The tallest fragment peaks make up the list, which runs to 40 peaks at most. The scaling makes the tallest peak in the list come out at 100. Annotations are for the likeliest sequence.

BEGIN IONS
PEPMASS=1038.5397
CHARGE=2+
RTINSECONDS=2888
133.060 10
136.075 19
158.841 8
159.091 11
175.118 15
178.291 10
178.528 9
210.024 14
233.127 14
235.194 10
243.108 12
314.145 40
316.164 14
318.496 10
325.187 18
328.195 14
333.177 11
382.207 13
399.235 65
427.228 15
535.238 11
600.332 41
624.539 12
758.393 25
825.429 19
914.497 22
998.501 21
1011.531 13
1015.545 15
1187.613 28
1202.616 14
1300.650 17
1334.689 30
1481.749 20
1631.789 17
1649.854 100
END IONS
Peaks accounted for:
243.108	int GGAG
314.145	b5
316.164	int PAF
333.177	y3
399.235	a6
427.228	b6
600.332	y6
758.393	y8
825.429	y17^2
914.497	y10
998.501	y11-NH3
1015.545	y11
1187.613	y13
1300.650	b15-H2O
1334.689	y14
1481.749	y15
1649.854	y17
Sequence: AGGAGIPAFFTATGVGTPVAEGK, probability 90%
Precursor error: -1.9 ppm
Bonds covered: 10 of 22
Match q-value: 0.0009
Neutral mass: 2075.065 Da

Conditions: The protease used was trypsin. Acquired on LTQ Orbitrap Elite with HCD.